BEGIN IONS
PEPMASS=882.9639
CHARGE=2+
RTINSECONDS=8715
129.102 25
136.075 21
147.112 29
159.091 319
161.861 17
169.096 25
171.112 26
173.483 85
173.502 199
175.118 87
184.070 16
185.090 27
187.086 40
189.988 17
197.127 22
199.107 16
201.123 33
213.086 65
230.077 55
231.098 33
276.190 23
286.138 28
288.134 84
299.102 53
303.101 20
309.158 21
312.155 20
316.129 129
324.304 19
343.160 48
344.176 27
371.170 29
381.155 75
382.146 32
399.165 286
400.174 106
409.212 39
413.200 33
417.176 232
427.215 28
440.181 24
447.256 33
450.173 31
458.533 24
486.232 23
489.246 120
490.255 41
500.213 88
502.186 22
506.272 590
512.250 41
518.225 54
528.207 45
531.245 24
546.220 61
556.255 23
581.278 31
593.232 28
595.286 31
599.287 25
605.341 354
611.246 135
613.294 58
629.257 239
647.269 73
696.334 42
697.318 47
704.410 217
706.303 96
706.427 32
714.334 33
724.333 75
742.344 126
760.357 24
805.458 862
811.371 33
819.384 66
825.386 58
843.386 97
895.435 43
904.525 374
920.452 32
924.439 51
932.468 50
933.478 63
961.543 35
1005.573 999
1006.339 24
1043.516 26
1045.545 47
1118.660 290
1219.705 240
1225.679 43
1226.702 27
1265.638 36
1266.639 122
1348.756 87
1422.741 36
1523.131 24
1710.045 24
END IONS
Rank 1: ETWETITVTVVPAYR 99%
Calculated mass: 1763.9094 Da; Error: +2.2 ppm; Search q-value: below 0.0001; Organism: Mus musculus; Order not fixed by the main ion series: E1-T2, P12-Y14
Peak assignments: 136.075 -> immonium Y | 159.091 -> immonium W | 169.096 -> internal PA | 175.118 -> y1 | 197.127 -> internal VP | 201.123 -> internal TV | 213.086 -> b2-H2O | 231.098 -> b2 | 288.134 -> internal TW | 316.129 -> internal WE | 399.165 -> b3-H2O | 417.176 -> b3 | 489.246 -> y4-NH3 | 506.272 -> y4 | 518.225 -> a4 | 528.207 -> b4-H2O | 546.220 -> b4 | 605.341 -> y5 | 629.257 -> b5-H2O | 647.269 -> b5 | 704.410 -> y6 | 742.344 -> b6-H2O | 760.357 -> b6 | 805.458 -> y7 | 843.386 -> b7-H2O | 904.525 -> y8 | 1005.573 -> y9 | 1118.660 -> y10 | 1219.705 -> y11 | 1348.756 -> y12
Probably co-isolated: NDLGVGYLLLGDNDSAK, 2+, precursor 882.44. Ions: 147.112 -> y1 | 230.077 -> b2 | 343.160 -> b3 | 706.303 -> y7 | 819.384 -> y8 | 932.468 -> y9 | 1265.638 -> y12

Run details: Derived from Mus musculus. Proteins were cut into peptides with trypsin. Instrument and fragmentation method: Orbitrap Fusion Lumos, HCD.